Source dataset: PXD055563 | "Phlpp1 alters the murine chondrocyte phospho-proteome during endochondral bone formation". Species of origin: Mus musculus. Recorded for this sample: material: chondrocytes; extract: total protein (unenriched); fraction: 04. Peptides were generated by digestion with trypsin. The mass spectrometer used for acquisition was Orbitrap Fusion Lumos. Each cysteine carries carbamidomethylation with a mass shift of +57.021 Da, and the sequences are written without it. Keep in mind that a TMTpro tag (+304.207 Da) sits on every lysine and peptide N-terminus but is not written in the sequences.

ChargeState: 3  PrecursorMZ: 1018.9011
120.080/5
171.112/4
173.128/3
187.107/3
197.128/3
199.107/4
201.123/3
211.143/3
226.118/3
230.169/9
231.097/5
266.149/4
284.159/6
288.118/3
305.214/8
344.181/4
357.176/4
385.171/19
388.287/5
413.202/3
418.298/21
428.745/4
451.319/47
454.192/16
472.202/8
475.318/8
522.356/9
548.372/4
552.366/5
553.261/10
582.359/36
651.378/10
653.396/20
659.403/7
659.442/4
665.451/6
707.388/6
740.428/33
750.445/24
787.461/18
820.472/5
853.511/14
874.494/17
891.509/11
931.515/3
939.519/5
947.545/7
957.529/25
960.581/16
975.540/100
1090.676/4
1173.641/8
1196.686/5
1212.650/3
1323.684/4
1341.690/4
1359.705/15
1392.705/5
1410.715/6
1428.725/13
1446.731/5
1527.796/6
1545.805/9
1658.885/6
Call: LGPSQSTPTGESVISITELISAMK (0.99)
Explained intensity: 71%; Protein: Mitochondrial proton/calcium exchanger protein (Letm1, Q9Z2I0); Location: 634-657
Interpreted peaks:
171.112,internal TP-CO
173.128,internal IS-CO
187.107,internal SV
199.107,internal TP
201.123,internal IS
231.097,internal TE
288.118,internal TGE
305.214,tag ion
344.181,internal ITE
357.176,internal TPTG
385.171,internal PTGE
418.298,b1
451.319,y1
472.202,internal PTGES
475.318,b2
582.359,y2
653.396,y3
659.403,b4
740.428,y4
787.461,b5
853.511,y5
874.494,b6
947.545,a7
957.529,b7-H2O
975.540,b7
1173.641,b9
1196.686,y8
1212.650,b10-H2O
1341.690,b11-H2O
1359.705,b11
1428.725,b12-H2O
1446.731,b12
1527.796,b13-H2O
1545.805,b13
1658.885,b14